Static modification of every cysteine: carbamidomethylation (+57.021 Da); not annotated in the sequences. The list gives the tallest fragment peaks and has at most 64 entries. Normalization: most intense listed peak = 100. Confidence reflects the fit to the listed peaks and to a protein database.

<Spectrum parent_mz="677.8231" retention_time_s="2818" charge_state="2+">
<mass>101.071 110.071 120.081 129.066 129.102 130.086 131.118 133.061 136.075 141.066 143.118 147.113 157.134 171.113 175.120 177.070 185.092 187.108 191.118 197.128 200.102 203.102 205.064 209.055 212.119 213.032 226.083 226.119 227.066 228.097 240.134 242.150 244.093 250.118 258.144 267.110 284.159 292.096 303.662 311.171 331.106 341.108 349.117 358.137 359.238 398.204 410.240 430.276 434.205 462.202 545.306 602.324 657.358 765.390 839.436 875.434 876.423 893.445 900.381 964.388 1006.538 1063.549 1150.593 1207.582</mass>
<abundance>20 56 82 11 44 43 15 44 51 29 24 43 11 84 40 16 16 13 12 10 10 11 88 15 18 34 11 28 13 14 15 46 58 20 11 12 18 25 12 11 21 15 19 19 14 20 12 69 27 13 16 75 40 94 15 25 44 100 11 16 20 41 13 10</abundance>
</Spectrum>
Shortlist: {"M(ox)GSGIQYGDAALR": "near certain, 99%"}
Elemental formula: C56H91N17O20S; Calculated monoisotopic mass: 1353.6347 Da; Precursor mass error: -2.3 ppm; Bonds covered: 10 of 12; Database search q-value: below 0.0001; Precursor neutral mass: 1353.632 Da; Residues the ladder does not order: M1-G2, A11-L12
Fragment ions:
175.120	y1
359.238	y3
430.276	y4
545.306	y5
602.324	y6
765.390	y7
893.445	y8
1006.538	y9
1063.549	y10
1150.593	y11
205.064	b2
292.096	b3
349.117	b4
462.202	b5
875.434	y8-H2O
876.423	y8-NH3
141.066	b2-CH4SO
228.097	b3-CH4SO
331.106	b4-H2O
398.204	b5-CH4SO
177.070	a2
434.205	a5
143.118	GI-CO internal
171.113	GI internal
240.134	SGI-H2O internal
242.150	IQ internal
244.093	GDA internal
258.144	SGI internal
101.071	imm(Q)
136.075	imm(Y)

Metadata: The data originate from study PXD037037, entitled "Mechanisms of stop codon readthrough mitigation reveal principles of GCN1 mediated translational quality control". Species listed for the study: Caenorhabditis elegans and Homo sapiens. Digestion protease: trypsin. The mass spectrometer used was Q Exactive HF, with HCD as the fragmentation method.